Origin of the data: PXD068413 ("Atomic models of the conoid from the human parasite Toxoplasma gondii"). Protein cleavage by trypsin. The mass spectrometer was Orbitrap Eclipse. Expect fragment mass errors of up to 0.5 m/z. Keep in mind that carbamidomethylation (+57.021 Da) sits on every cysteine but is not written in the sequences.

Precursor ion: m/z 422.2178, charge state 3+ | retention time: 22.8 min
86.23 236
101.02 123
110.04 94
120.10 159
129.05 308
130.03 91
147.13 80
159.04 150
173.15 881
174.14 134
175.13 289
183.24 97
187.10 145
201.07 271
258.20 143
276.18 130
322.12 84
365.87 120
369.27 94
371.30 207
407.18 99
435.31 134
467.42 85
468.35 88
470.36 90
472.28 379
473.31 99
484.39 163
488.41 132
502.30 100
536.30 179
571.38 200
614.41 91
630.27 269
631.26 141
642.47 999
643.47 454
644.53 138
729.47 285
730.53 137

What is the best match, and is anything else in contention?
1. KPASMDVTLM[Oxidation]R (prob. 0.99)

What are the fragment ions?
  86.23 L/I immonium
  101.02 a1
  175.13 y1
  258.20 b5(2+)
  322.12 y2
  435.31 y3
  472.28 b9(2+)
  536.30 y4
  630.27 b6
  631.26 b6 13C
  729.47 b7
  730.53 b7 13C